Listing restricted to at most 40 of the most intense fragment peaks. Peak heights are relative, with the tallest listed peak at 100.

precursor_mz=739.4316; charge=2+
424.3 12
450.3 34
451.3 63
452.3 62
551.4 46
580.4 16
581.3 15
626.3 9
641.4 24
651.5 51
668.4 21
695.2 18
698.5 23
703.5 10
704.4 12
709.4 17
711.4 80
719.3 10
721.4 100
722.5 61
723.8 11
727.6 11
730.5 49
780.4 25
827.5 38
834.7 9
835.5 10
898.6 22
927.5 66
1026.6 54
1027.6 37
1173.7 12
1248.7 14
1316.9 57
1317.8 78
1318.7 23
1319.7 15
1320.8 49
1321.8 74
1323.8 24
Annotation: a1 424.3; y1 451.3; b2 551.4; y2 580.4; y3 651.5; b3 698.5; precursor-18^2+ 730.5; y4 780.4; b4 827.5; b5 898.6; y5 927.5; y6 1026.6
Matches:
  [+304.2071]-FVFEAEK[+304.2071] | near certain
Molecular formula: C58[13C]14H110N10[15N]4O18
Mass error: +0.9 ppm
Explained intensity: 34%
Bond coverage: 6 of 6
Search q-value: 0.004
Species: Drosophila melanogaster

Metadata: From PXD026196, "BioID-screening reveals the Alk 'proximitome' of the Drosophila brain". The material is from Drosophila melanogaster. Protein cleavage by trypsin. Which instrument and fragmentation? Orbitrap Fusion Lumos and CID. Expect fragment mass errors of up to 0.5 m/z.